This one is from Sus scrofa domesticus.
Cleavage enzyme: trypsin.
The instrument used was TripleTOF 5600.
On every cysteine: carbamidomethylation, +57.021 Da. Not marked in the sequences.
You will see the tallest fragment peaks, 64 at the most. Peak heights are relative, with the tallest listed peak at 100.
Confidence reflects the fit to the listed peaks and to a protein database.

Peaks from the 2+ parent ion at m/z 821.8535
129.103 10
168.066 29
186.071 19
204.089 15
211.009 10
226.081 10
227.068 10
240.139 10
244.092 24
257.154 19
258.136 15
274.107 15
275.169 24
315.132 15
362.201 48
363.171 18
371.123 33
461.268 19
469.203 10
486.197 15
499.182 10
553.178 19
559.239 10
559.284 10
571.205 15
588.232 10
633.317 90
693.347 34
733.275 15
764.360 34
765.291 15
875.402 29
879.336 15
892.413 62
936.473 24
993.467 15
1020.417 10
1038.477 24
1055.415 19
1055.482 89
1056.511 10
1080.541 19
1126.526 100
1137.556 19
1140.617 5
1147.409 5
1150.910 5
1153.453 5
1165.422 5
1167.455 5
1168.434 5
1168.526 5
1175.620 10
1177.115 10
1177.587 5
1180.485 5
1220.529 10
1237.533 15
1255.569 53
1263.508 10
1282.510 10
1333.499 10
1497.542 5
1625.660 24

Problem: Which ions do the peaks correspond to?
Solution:
- y2 +QK, 275.169
- y3 +S, 362.201
- y4 +V, 461.268
- y6 +GD, 633.317
- y7 +M, 764.360
- y8 +Q, 892.413
- y9 +Y, 1055.482
- y10 +A, 1126.526
- y11 +E, 1255.569
- b3 +SGE, 274.107
- b6 +NEA, 588.232
- b8 +YQ, 879.336
- y1-H2O, 129.103
- y8-NH3, 875.402
- y11-H2O, 1237.533
- b4-NH3, 371.123
- b5-H2O, 499.182
- b6-NH3, 571.205
- b7-H2O, 733.275
- b11-NH3, 1165.422
- b12-H2O, 1263.508
- internal EN-H2O, 226.081
- internal EN, 244.092
- internal NEA, 315.132

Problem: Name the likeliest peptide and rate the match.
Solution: SGENEAYQMGDVSQK
Confidence in the match: 0.99

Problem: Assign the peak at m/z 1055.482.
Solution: m/z 1055.482: y9, the last 9 residues (YQMGDVSQK), charge 1+.

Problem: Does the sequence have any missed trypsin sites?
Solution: No, none.

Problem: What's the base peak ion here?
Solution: Assignment for m/z 1126.526: y10, i.e. the last 10 residues (AYQMGDVSQK), charge 1+.

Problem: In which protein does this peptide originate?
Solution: Single-stranded DNA-binding protein, mitochondrial (SSBP1, A0A8D0RKF5), residues 67 to 81.